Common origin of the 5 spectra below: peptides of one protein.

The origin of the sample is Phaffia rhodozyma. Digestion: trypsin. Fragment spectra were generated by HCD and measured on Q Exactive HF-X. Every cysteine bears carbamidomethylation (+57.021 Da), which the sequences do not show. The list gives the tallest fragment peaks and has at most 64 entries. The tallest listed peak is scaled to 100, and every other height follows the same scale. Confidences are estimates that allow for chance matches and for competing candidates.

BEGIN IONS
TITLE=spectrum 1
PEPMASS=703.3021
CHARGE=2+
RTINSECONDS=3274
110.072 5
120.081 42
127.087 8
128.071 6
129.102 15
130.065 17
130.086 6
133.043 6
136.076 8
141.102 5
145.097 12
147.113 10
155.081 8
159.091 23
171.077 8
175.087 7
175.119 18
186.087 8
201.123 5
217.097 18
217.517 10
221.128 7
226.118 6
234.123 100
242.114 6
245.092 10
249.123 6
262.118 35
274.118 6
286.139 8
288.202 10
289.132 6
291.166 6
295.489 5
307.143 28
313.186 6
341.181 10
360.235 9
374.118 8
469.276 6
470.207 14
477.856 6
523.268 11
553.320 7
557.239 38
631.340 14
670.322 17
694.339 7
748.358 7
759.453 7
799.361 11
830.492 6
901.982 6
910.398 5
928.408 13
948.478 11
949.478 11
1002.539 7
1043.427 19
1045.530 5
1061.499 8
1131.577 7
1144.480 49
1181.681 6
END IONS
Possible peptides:
1) NFTDEEISYCK	confident
Interpreted peaks:
m/z 120.081: imm(F)
m/z 129.102: y1-18
m/z 130.086: y1-17
m/z 133.043: imm(C(cam))
m/z 136.076: imm(Y)
m/z 147.113: y1
m/z 201.123: internal IS
m/z 221.128: internal FT-28
m/z 234.123: a2
m/z 245.092: b2-17
m/z 249.123: internal FT
m/z 262.118: b2
m/z 289.132: y2-18
m/z 307.143: y2
m/z 374.118: internal DEE
m/z 470.207: y3
m/z 557.239: y4
m/z 670.322: y5
m/z 799.361: y6
m/z 910.398: y7-18
m/z 928.408: y7
m/z 1043.427: y8
m/z 1144.480: y9

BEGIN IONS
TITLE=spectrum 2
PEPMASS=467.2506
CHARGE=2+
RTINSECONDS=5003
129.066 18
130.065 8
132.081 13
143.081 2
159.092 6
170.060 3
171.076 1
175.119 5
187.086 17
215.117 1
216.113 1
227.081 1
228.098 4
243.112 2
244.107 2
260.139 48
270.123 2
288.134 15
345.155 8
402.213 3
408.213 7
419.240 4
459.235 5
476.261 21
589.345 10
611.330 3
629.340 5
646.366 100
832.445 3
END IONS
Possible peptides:
1) TWGLGPFR	confident
Interpreted peaks:
m/z 159.092: imm(W)
m/z 175.119: y1
m/z 216.113: internal WG-28
m/z 244.107: internal WG
m/z 260.139: a2
m/z 270.123: b2-18
m/z 288.134: b2
m/z 345.155: b3
m/z 402.213: y3-17
m/z 408.213: y7-17(2+)
m/z 419.240: y3
m/z 459.235: y4-17
m/z 476.261: y4
m/z 589.345: y5
m/z 629.340: y6-17
m/z 646.366: y6
m/z 832.445: y7

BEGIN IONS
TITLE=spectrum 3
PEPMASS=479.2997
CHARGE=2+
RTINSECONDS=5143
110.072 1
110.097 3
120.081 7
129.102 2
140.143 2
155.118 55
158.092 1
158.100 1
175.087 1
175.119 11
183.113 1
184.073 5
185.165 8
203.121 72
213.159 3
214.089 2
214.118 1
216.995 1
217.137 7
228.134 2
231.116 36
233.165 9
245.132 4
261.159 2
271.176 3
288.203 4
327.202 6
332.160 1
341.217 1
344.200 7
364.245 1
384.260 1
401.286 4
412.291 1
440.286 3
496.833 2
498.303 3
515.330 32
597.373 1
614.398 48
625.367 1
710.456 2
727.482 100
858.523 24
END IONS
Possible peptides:
1) VMLVNLLR	confident
Interpreted peaks:
m/z 158.092: y1-17
m/z 175.119: y1
m/z 185.165: internal LV-28
m/z 203.121: a2
m/z 213.159: internal LV
m/z 214.118: internal VN
m/z 217.137: internal ML-28
m/z 228.134: internal NL
m/z 231.116: b2
m/z 245.132: internal ML
m/z 271.176: y2-17
m/z 288.203: y2
m/z 327.202: internal LVN
m/z 341.217: internal NLL
m/z 344.200: b3
m/z 364.245: y6(2+)
m/z 384.260: y3-17
m/z 401.286: y3
m/z 440.286: internal LVNL
m/z 498.303: y4-17
m/z 515.330: y4
m/z 597.373: y5-17
m/z 614.398: y5
m/z 710.456: y6-17
m/z 727.482: y6
m/z 858.523: y7

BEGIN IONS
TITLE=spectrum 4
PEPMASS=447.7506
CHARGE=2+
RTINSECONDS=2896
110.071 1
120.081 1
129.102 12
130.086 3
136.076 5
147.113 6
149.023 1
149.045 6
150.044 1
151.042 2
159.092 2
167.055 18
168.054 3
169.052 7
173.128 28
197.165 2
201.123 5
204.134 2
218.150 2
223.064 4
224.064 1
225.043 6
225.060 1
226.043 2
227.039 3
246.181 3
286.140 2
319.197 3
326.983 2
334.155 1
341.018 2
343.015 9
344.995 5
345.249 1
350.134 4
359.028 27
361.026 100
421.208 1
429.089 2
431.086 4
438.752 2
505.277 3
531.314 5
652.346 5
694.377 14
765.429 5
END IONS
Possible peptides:
1) SLYGEVVK	confident
Interpreted peaks:
m/z 129.102: y1-18
m/z 130.086: y1-17
m/z 136.076: imm(Y)
m/z 147.113: y1
m/z 173.128: a2
m/z 201.123: b2
m/z 246.181: y2
m/z 286.140: internal GEV
m/z 345.249: y3
m/z 350.134: internal YGE
m/z 421.208: b4
m/z 531.314: y5
m/z 694.377: y6
Likely co-fragmented peptide: KLFWTAK, charge 2, m/z 447.27; its peaks: y2 218.150, y3 319.197, y4 505.277, y5 652.346, y6 765.429

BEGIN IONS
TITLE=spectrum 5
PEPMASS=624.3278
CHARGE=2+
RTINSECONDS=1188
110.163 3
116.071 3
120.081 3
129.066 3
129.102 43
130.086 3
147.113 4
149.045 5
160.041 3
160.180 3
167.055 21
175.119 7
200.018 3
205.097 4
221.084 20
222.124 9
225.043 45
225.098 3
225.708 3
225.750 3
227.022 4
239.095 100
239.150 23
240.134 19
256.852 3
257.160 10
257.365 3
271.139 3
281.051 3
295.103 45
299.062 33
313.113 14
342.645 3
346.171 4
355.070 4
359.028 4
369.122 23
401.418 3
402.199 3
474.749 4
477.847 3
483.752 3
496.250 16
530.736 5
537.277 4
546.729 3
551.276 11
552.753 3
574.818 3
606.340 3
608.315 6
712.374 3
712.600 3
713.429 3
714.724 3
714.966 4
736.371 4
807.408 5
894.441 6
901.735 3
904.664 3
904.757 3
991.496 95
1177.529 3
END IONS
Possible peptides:
1) KQPSAQASFAGR	confident
Interpreted peaks:
m/z 120.081: imm(F)
m/z 175.119: y1
m/z 239.150: b2-18
m/z 240.134: b2-17
m/z 257.160: b2
m/z 271.139: internal AQA
m/z 496.250: y10(2+)
m/z 537.277: y5
m/z 551.276: y11-18(2+)
m/z 608.315: y6
m/z 736.371: y7
m/z 807.408: y8
m/z 894.441: y9
m/z 991.496: y10

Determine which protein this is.
Fatty acid synthase subunit alpha (A0A0F7SEZ3).